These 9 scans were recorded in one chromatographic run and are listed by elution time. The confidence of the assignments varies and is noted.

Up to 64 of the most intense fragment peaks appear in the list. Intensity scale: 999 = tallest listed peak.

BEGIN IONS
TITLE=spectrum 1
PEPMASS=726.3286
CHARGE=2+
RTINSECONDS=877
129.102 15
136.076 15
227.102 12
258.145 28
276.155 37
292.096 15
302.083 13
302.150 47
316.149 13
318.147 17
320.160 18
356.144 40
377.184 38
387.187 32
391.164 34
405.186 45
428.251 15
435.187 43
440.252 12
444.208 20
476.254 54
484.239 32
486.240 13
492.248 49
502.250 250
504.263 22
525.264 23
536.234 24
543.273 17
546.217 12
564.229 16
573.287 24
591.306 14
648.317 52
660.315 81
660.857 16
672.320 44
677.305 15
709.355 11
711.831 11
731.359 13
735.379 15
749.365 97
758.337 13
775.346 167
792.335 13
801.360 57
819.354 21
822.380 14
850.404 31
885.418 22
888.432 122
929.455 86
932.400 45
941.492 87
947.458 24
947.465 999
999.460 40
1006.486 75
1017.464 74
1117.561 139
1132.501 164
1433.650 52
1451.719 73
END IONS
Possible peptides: {"(fo)-KYDEIDSAPEEK": 0.75, "K(fo)YDEIDSAPEEK": 0.10}
Fragment assignments, taking the likeliest candidate: y4 (502.250), y7 (775.346), y10 (1132.501), y8 (888.432), y6 (660.315), y9 (1017.464), b2-H2O (302.150), b8-H2O (932.400), b3 (435.187), internal-PEE (356.144), y9-H2O (999.460), y2 (276.155), y3-H2O (387.187), y4-H2O (484.239), y2-H2O (258.145), a4 (536.234), y5 (573.287), b2 (320.160), b4 (564.229), a1 (129.102), imm Y (136.076), b6 (792.335), internal-IDS (316.149), b4-H2O (546.217)

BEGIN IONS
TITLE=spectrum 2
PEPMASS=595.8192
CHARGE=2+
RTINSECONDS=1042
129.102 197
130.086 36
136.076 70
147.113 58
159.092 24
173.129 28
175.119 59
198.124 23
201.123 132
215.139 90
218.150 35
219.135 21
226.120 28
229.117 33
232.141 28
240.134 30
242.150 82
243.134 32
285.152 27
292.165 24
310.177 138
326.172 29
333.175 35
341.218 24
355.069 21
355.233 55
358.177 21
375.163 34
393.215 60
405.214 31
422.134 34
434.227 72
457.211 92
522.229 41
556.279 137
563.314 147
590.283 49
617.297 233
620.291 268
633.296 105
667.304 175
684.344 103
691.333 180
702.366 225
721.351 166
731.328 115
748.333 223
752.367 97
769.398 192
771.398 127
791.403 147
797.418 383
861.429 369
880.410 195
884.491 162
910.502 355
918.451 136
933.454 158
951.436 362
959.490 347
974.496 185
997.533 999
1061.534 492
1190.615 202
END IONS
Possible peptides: {"KSLLQYM(ox)YK selected as M+1": 0.99}
Fragment assignments: y8-CH4SO (997.533), y8 (1061.534), y6-CH4SO (797.418), y7-CH4SO (910.502), y5 (748.333), y1-H2O (129.102), y7 (974.496), prec-CH4SO++ (563.314), y2 (310.177), y4-CH4SO (556.279), y3 (457.211), imm Y (136.076), y3-CH4SO (393.215), y1 (147.113), y1-NH3 (130.086), y2-H2O (292.165), b2-H2O (198.124)

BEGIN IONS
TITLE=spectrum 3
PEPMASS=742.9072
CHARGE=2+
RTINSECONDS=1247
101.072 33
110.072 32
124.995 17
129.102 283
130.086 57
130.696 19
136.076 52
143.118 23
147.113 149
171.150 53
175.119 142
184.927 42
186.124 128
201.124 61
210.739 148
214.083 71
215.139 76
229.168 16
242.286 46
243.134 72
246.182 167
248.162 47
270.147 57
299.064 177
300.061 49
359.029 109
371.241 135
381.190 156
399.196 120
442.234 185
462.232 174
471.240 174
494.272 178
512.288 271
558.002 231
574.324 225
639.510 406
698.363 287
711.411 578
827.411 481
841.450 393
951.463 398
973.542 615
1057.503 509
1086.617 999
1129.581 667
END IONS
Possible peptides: {"(fo)-NAGKLDVNTAQVVK": 0.40}
Fragment assignments: y10 (1086.617), y9 (973.542), y1-H2O (129.102), b5 (512.288), internal-LDVN (442.234), b5-H2O (494.272), b9-H2O++ (462.232), b9++ (471.240), y2 (246.182), b4-H2O (381.190), y1 (147.113), b4 (399.196), b2 (214.083), y1-NH3 (130.086), imm Q (101.072)

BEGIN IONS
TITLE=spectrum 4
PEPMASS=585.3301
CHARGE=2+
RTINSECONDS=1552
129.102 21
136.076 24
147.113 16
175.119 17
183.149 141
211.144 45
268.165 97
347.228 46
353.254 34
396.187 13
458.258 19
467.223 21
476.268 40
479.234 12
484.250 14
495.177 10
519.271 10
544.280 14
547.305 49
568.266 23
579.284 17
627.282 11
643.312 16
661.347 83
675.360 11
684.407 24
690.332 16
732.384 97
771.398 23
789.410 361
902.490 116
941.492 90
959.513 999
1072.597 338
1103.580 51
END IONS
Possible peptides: {"PLGLGANAESLK": 0.99}
Fragment assignments: y10 (959.513), y8 (789.410), y11 (1072.597), a2 (183.149), y9 (902.490), b3 (268.165), y7 (732.384), y10-H2O (941.492), y6 (661.347), y5 (547.305), y3 (347.228), b2 (211.144), y4 (476.268), y8-H2O (771.398), y1-H2O (129.102), y4-H2O (458.258), y1 (147.113)

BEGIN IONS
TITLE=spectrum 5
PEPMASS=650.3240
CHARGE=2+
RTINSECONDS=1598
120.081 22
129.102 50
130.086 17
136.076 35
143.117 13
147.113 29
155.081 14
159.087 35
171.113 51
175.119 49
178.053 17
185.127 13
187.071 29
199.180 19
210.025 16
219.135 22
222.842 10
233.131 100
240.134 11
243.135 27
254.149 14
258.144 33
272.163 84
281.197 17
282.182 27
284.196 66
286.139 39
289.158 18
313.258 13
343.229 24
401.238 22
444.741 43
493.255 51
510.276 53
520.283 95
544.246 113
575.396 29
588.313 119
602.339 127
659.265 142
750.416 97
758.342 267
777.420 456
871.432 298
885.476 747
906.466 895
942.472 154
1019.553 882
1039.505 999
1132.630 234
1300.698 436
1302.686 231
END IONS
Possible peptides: {"M(ox)LPAIVDASD(-h2o)NR": 0.65, "M(ox)LPAIVDAS(-h2o)DNR": 0.20}
Fragment assignments, taking the likeliest candidate: y10 (1039.505), y8 (871.432), y7 (758.342), y9 (942.472), y6 (659.265), y5 (544.246), a2 (233.131), internal-AIV (284.196), y1 (175.119), internal-VDA (286.139), internal-LPA (282.182), y2 (289.158)

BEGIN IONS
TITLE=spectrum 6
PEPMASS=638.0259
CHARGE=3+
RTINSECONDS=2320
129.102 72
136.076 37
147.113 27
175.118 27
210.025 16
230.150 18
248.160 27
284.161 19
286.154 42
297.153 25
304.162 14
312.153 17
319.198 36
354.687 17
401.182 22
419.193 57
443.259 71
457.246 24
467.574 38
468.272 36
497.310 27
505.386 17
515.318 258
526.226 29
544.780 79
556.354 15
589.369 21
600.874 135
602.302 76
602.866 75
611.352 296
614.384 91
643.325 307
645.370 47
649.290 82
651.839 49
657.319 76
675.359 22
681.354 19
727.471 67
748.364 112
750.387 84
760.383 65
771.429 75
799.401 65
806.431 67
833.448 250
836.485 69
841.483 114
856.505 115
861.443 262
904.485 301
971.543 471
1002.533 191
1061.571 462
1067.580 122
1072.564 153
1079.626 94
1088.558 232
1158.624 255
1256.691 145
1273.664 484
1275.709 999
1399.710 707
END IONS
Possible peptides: {"(fo)-LAAGLHLEAPATKPAPAQK": 0.35}
Fragment assignments: b9 (904.485), y6 (611.352), b8 (833.448), b11 (1072.564), y17-H2O++ (841.483), y11 (1079.626), y1-H2O (129.102), y4 (443.259), y16-NH3++ (806.431), y1 (147.113), b3 (284.161)

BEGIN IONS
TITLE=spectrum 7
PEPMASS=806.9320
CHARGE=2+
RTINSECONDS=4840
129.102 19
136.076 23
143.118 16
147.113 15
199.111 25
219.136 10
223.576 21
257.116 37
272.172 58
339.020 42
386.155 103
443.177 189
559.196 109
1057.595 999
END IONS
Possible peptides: {"(fo)-DLEGISEALRIPGSK": 0.40}
Fragment assignments: y10 (1057.595), b4 (443.177), b3 (386.155), b2 (257.116), y1-H2O (129.102), y1 (147.113)

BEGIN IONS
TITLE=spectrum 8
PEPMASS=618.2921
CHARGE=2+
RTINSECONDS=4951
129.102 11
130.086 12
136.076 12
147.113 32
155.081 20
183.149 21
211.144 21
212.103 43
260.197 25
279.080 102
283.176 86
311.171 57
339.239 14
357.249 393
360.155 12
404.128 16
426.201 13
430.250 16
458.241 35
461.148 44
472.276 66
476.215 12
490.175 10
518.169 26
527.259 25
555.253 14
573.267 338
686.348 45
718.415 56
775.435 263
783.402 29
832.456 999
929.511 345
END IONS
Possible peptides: {"C(pyrocam)YPGGVFDPLK": 0.75}
Fragment assignments: y8 (832.456), y3 (357.249), y9 (929.511), internal-PGGVFD (573.267), y7 (775.435), a2 (279.080), y4 (472.276), internal-PGGV (311.171), y6 (718.415), b4 (461.148), internal-PGG (212.103), internal-PGGVF (458.241), y1 (147.113), b5 (518.169), y2 (260.197), internal-PL (211.144), internal-PL-CO (183.149), internal-PG (155.081), b3 (404.128), y3-H2O (339.239), internal-FDP (360.155), y1-NH3 (130.086), imm Y (136.076), y1-H2O (129.102), a5 (490.175)

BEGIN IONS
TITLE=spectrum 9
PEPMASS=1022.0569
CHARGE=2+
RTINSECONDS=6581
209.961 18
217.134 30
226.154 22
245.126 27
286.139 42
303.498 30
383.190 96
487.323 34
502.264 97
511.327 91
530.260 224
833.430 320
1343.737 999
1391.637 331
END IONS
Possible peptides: {"(fo)-SIGPFAVPEVIHWAPGLPK": 0.40}
Fragment assignments: y12 (1343.737), b5 (530.260), a5 (502.264), b4 (383.190), y5 (511.327), b3 (286.139), internal-PF-CO (217.134), internal-PF (245.126), y2-H2O (226.154)

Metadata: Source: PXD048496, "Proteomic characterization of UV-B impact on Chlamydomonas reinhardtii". Sample source (organism): Chlamydomonas reinhardtii. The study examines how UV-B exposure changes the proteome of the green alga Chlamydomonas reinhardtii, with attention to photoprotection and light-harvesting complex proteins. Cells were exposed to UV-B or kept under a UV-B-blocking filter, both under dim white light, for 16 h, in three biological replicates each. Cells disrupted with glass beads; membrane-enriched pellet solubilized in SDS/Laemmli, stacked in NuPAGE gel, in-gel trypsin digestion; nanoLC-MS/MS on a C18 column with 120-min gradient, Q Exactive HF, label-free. Sample details: material: cells, membrane-enriched pellet; treatment: UV-B; time: 16 h; medium: High Salt Medium. Digest: trypsin. MS instrument: Q Exactive HF.